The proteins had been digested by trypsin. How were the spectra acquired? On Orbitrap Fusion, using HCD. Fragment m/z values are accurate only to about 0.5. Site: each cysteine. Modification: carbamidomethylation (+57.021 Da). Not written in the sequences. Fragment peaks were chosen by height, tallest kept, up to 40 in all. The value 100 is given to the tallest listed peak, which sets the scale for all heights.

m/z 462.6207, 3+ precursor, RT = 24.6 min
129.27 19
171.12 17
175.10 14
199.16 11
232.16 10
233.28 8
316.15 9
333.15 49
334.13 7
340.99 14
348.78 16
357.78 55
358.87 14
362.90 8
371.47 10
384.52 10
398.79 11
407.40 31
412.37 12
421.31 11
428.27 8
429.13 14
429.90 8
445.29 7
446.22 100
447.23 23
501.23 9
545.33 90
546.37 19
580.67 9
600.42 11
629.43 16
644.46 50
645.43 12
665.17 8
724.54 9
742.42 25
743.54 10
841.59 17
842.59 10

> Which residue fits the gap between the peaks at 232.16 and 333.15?
Delta = 100.99; match: threonine (T) (residue mass 101.05).

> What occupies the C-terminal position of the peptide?
That is arginine (R).

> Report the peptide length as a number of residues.
13 amino acid residues.

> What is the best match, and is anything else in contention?
IKKGDTVVVLTGR, confident, 98%

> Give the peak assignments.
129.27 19 n/a
171.12 17 n/a
175.10 14 y1
199.16 11 n/a
232.16 10 y2
233.28 8 n/a
316.15 9 y3-NH3
333.15 49 y3
334.13 7 n/a
340.99 14 n/a
348.78 16 n/a
357.78 55 n/a
358.87 14 n/a
362.90 8 b7-H2O 2+
371.47 10 n/a
384.52 10 n/a
398.79 11 n/a
407.40 31 n/a
412.37 12 b8-H2O 2+
421.31 11 b8 2+
428.27 8 y4-H2O
429.13 14 n/a
429.90 8 n/a
445.29 7 n/a
446.22 100 y4
447.23 23 y4 isotope
501.23 9 n/a
545.33 90 y5
546.37 19 y5 isotope
580.67 9 n/a
600.42 11 n/a
629.43 16 n/a
644.46 50 y6
645.43 12 y6 isotope
665.17 8 n/a
724.54 9 n/a
742.42 25 b7
743.54 10 n/a
841.59 17 b8
842.59 10 b8 isotope

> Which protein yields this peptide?
Large ribosomal subunit protein uL24 (rplX, A9W4S9), residues 5 to 17.

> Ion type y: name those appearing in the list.
y1, y2, y3, y4, y5 and y6.